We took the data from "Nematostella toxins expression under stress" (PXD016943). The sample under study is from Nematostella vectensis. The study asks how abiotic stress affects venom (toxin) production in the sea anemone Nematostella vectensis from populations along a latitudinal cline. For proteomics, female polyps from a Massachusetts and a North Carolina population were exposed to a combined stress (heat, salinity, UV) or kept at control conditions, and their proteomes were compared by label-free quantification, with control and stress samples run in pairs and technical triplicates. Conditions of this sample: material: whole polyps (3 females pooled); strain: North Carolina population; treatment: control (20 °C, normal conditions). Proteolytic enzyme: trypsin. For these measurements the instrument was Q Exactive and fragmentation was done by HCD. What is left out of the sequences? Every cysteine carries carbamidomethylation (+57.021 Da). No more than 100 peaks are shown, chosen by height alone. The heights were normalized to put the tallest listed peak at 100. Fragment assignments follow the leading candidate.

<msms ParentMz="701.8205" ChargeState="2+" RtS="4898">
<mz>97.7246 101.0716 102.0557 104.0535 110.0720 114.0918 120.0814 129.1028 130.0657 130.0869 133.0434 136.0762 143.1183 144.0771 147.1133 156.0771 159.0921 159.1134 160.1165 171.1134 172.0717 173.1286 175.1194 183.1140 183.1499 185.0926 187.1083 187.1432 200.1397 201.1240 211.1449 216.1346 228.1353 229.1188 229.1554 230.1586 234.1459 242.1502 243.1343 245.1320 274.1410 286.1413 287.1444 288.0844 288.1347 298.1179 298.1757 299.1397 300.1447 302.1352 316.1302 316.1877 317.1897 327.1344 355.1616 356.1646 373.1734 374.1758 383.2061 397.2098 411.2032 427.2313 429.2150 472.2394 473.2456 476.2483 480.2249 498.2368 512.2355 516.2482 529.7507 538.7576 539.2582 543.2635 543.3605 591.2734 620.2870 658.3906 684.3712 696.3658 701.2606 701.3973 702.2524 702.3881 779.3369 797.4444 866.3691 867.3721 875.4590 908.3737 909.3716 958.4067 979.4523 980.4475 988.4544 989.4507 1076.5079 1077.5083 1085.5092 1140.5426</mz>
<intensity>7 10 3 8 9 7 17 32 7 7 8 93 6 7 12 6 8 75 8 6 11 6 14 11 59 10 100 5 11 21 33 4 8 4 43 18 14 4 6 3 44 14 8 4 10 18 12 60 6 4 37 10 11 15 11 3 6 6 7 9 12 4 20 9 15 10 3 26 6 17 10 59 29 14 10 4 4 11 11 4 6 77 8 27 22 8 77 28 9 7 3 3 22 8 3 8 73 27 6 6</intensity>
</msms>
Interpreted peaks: 175.1194 -> y1, 476.2483 -> y4, 591.2734 -> y5, 779.3369 -> y7, 866.3691 -> y8, 979.4523 -> y9, 1076.5079 -> y10, 538.7576 -> y10 2+, 620.2870 -> y11 2+, 327.1344 -> b2, 529.7507 -> y10-H2O 2+, 299.1397 -> a2, 298.1757 -> internal PLS, 302.1352 -> internal EAT, 102.0557 -> Imm-E, 104.0535 -> Imm-M, 136.0762 -> Imm-Y, 300.1447 -> a2 isotope, 539.2582 -> y10 2+ isotope, 867.3721 -> y8 isotope, 980.4475 -> y9 isotope, 1077.5083 -> y10 isotope
Candidate sequences:
1) YYPLSGMDEATR (confidence 0.90)
Precursor mass error: +2.1 ppm
Bond coverage: 8 of 11
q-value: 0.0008
Measured neutral mass: 1401.626 Da